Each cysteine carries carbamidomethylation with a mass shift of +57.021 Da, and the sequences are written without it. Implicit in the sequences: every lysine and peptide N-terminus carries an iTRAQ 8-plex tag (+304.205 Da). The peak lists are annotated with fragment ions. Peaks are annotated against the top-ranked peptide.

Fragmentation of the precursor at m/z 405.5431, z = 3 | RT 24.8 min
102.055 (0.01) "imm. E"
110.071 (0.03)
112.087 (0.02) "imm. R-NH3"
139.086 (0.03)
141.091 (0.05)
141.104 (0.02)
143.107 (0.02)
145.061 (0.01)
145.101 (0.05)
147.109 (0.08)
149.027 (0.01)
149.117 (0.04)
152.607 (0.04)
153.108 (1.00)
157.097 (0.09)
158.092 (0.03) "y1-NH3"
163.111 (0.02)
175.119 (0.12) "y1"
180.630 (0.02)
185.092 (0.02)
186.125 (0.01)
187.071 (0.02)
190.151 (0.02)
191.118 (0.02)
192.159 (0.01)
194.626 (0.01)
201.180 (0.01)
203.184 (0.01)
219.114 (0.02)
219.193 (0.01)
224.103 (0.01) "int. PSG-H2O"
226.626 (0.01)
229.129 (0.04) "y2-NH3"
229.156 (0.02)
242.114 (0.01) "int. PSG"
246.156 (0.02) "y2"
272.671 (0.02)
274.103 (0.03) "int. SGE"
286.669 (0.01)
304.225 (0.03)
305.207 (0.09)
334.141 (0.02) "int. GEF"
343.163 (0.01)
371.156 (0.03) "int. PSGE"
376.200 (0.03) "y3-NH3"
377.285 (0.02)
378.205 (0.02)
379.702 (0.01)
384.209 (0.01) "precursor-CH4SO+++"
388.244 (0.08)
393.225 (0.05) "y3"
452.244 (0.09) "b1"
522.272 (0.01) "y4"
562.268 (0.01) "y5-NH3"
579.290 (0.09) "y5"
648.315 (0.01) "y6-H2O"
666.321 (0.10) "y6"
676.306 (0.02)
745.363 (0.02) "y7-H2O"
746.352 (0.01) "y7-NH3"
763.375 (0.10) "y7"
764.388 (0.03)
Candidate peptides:
#1 M[+15.9949]PSGEFAR: high, 99%
Modifications: oxidation on M1; Molecular formula: C45[13C]7H83N14[15N]O16S; Theoretical neutral mass: 1213.6068 Da; Explained intensity: 31%; Bonds covered: 7 of 7; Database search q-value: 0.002; Measured neutral mass: 1213.607 Da; Residues whose order the peaks leave open: none

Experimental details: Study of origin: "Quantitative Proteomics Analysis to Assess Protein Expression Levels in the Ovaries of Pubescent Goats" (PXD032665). Organism of origin: Capra hircus. Sample conditions: strain: Anhui white goat; material: ovary; itraq mix: prepubertal and pubertal ovaries. Digested with trypsin. The data come from Q Exactive HF.